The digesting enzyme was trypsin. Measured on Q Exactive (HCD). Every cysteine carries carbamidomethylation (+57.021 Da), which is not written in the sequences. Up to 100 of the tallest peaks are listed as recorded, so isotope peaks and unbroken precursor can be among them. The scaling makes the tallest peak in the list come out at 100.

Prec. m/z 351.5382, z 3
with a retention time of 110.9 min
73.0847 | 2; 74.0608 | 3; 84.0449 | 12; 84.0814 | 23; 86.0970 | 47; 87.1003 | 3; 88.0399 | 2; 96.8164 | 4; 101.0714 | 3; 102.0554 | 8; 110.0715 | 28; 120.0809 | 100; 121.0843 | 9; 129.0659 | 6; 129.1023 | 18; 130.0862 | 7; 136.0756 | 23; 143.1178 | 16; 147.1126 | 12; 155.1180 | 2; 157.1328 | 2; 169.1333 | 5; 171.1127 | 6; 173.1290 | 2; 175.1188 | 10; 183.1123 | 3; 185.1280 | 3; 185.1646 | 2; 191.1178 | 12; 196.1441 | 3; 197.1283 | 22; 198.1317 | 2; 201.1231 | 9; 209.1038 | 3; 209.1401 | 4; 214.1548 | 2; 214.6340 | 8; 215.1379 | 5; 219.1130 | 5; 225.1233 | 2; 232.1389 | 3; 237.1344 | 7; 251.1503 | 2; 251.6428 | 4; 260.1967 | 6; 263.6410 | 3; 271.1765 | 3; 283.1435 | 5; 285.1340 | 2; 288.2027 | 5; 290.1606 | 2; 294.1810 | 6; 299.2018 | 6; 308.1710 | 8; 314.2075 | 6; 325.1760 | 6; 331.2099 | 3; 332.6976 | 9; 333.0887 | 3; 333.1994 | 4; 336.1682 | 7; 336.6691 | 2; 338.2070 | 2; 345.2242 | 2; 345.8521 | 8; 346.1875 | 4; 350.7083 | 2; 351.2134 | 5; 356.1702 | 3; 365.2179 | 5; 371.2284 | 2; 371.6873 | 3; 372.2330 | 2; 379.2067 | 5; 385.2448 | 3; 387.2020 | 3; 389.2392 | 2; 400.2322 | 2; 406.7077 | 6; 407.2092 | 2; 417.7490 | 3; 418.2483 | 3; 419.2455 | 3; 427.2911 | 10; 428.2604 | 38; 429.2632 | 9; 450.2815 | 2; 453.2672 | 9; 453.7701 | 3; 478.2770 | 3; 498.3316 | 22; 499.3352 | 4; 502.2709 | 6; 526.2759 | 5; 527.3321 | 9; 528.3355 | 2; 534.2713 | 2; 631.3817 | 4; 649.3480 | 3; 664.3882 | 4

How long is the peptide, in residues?
Peptide length = 10 residues.

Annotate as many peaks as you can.
  175.1188 y1
  232.1389 y2
  331.2099 y3
  428.2604 y4
  214.6340 y4^2
  527.3321 y5
  664.3882 y6
  332.6976 y6^2
  389.2392 y7^2
  417.7490 y8^2
  453.2672 y9^2
  219.1130 b2
  526.2759 b5
  263.6410 b5^2
  191.1178 a2
  101.0714 int. AG-28
  129.0659 int. AG
  143.1178 int. GI-28
  169.1333 int. VP-28
  171.1127 int. GI
  197.1283 int. VP
  209.1401 int. HV-28
  237.1344 int. HV
  251.1503 int. IH
  308.1710 int. GIH
  379.2067 int. AGIH
  86.0970 immonium L/I
  110.0715 immonium H
  120.0809 immonium F
  87.1003 immonium L/I M+1
  121.0843 immonium F M+1
  198.1317 int. VP M+1
  215.1379 y4^2 M+1
  333.1994 y6^2 M+1
  418.2483 y8^2 M+1
  429.2632 y4 M+1
  453.7701 y9^2 M+1
  528.3355 y5 M+1

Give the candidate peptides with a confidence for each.
FAGIHVPVGR, probability 0.99

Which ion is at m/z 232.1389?
The peak at m/z 232.1389 is assigned to y2, which represents the last 2 residues (GR), charge 1+.

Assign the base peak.
The signal at m/z 120.0809 is annotated immonium F: the immonium ion of phenylalanine.

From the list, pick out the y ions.
y1, y2, y3, y4, y5, y6, y7, y8 and y9.